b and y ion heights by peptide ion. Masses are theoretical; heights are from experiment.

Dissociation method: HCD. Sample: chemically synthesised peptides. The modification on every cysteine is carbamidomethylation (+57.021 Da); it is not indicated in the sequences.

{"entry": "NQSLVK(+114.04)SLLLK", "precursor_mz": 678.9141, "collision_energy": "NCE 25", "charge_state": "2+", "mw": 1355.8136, "x": [147.113, 243.109, 260.197, 330.141, 373.281, 443.225, 486.365, 542.293, 557.863, 573.397, 621.893, 784.431, 815.535, 871.463, 914.603, 984.547, 1027.687, 1097.631, 1114.719, 1210.715], "y": [100, 69, 29, 30, 16, 9, 8, 14, 7, 38, 39, 14, 67, 5, 66, 10, 48, 14, 94, 17], "annotation": ["y1", "b2", "y2", "b3", "y3", "b4", "y4", "b5", "y9++", "y5", "y10++", "b6", "y6", "b7", "y7", "b8", "y8", "b9", "y9", "b10"]}

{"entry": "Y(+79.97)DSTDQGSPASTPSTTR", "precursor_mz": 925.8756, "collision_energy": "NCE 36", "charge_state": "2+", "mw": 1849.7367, "x": [175.119, 276.167, 359.064, 377.214, 446.096, 459.238, 464.246, 561.299, 662.171, 662.347, 749.379, 790.229, 820.416, 847.251, 917.469, 934.283, 1004.501, 1061.522, 1189.581, 1304.608, 1405.655], "y": [5, 3, 12, 3, 6, 2, 2, 53, 2, 15, 19, 1, 6, 1, 100, 1, 18, 42, 12, 10, 1], "annotation": ["y1", "y2", "b2", "y3", "b3", "y9++", "y4", "y5", "b5", "y6", "y7", "b6", "y8", "b7", "y9", "b8", "y10", "y11", "y12", "y13", "y14"]}

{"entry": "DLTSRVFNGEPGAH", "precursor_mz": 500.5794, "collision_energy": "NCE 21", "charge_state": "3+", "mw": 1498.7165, "x": [156.077, 191.098, 229.118, 330.166, 381.188, 410.222, 467.243, 495.754, 542.270, 560.275, 567.252, 573.299, 585.786, 636.310, 637.312, 672.367, 681.295, 819.436], "y": [9, 4, 20, 4, 22, 1, 2, 2, 3, 5, 6, 2, 14, 100, 22, 4, 4, 2], "annotation": ["y1", "y4++", "b2", "b3", "y4", "b7++", "b8++", "b9++", "y10++", "b10++", "y6", "b5", "y11++", "y12++", "b12++", "b6", "y7", "b7"]}

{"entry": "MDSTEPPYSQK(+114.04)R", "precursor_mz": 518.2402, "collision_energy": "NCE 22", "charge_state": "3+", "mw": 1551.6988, "x": [175.119, 247.075, 316.677, 334.107, 417.257, 446.735, 495.262, 545.315, 559.783, 564.197, 610.307, 632.347, 653.823, 661.250, 711.336, 758.303, 795.411, 892.464, 921.366, 989.516], "y": [2, 22, 5, 3, 2, 5, 100, 5, 5, 7, 6, 18, 46, 6, 44, 4, 7, 8, 2, 14], "annotation": ["y1", "b2", "y4++", "b3", "y2", "y6++", "y7++", "y3", "y8++", "b5", "y9++", "y4", "y10++", "b6", "y11++", "b7", "y5", "y6", "b8", "y7"]}

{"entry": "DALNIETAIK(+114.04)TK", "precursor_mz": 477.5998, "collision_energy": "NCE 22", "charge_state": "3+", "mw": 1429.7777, "x": [147.113, 187.071, 248.160, 300.155, 302.195, 337.713, 388.237, 414.198, 452.759, 490.298, 509.301, 527.282, 566.322, 603.382, 622.864, 642.843, 656.325, 658.383, 674.420, 757.373, 775.467, 828.410, 904.510, 941.494, 1017.594], "y": [39, 59, 26, 14, 22, 12, 16, 16, 6, 80, 15, 39, 40, 87, 100, 11, 18, 5, 44, 13, 82, 15, 31, 5, 6], "annotation": ["y1", "b2", "y2", "b3", "y4++", "y5++", "y6++", "b4", "y7++", "y3", "y8++", "b5", "y9++", "y4", "y10++", "b11++", "b6", "y11++", "y5", "b7", "y6", "b8", "y7", "b9", "y8"]}